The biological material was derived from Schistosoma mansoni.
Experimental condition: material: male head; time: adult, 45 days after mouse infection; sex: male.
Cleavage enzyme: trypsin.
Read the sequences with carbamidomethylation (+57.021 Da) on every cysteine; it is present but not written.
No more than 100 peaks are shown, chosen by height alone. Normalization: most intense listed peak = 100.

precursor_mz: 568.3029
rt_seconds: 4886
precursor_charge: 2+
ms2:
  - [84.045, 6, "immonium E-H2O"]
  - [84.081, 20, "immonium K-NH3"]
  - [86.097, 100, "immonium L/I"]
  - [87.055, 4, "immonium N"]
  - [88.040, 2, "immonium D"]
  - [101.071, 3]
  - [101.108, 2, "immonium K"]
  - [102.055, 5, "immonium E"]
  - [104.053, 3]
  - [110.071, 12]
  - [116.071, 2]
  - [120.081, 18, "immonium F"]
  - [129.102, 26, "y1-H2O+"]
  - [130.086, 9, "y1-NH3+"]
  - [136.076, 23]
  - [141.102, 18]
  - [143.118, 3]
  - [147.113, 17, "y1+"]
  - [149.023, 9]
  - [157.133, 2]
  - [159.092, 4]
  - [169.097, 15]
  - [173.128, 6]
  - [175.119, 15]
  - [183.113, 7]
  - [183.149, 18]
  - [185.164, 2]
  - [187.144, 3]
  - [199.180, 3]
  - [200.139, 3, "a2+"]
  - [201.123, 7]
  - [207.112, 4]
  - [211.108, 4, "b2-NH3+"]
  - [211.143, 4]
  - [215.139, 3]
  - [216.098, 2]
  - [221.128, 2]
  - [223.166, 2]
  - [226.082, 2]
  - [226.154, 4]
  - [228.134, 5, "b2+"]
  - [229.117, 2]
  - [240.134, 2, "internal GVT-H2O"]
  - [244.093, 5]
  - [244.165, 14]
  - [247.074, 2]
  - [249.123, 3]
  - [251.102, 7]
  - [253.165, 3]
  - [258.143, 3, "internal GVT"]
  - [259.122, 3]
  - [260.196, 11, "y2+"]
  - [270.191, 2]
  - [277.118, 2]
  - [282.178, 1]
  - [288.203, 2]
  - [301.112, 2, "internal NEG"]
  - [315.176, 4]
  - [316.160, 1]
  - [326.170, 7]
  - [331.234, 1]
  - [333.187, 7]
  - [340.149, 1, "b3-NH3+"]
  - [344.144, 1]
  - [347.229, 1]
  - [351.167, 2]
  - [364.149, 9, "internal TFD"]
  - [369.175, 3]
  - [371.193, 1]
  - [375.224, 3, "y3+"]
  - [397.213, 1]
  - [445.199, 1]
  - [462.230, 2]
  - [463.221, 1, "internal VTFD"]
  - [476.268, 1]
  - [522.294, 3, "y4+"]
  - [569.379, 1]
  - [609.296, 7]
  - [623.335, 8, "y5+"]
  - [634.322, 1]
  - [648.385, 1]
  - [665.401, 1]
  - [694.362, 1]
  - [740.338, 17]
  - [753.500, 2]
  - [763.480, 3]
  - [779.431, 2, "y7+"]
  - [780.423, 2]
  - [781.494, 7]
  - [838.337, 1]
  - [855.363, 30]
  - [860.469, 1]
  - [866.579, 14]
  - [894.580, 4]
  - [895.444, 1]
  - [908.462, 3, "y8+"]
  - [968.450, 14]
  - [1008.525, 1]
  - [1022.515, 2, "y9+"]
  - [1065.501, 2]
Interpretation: INEGVTFDIK
Reliability: 99%
Not ruled out: none
Modifications: none
Error: -0.7 ppm
Matched intensity: 43%
Bonds covered: 8 of 9
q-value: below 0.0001
Measured neutral mass: 1134.591 Da
Probable co-eluting peptide: APIDMFEGTR [z=2] - b2+ 169.097, y1+ 175.119, y3+ 333.187, y4+ 462.230, y5+ 609.296, y6+ 740.338, y7+ 855.363, y8+ 968.450, y9+ 1065.501